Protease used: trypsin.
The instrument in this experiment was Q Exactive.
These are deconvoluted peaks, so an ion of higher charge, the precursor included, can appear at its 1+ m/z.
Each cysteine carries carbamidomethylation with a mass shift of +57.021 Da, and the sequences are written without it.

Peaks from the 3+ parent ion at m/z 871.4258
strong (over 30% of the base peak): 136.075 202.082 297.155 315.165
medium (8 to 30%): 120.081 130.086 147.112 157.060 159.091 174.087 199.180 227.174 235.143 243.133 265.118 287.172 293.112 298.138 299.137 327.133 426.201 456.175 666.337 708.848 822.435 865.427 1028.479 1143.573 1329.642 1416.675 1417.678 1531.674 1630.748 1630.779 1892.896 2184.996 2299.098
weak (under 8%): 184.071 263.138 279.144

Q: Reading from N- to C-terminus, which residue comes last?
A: K, that is, lysine.

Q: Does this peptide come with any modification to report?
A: None to report.

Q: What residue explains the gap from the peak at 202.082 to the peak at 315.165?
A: gap=113.083; residue=leucine or isoleucine (L/I); residue mass=113.084

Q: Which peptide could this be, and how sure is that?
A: {"NSLIEYYVVDSWGTYRPTGTYK": "99%"}

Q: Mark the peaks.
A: 130.086: y1-17 | 136.075: Imm-Y | 147.112: y1 | 159.091: Imm-W | 174.087: a2 | 184.071: b2-18 | 199.180: int. LI-28 | 202.082: b2 | 227.174: int. LI | 235.143: int. YV-28 | 243.133: int. IE | 263.138: int. YV | 265.118: int. TY | 287.172: a3 | 293.112: int. EY | 297.155: b3-18 | 298.138: b3-17 | 299.137: int. YY-28 | 315.165: b3 | 327.133: int. YY | 426.201: int. YYV | 456.175: int. EYY | 666.337: y6 | 708.848: y12^2 | 822.435: y7 | 865.427: y15^2 | 1028.479: y17^2 | 1143.573: y10 | 1329.642: y11 | 1416.675: y12 | 1417.678: y12 13C | 1630.779: y14 | 1892.896: y16 | 2184.996: y18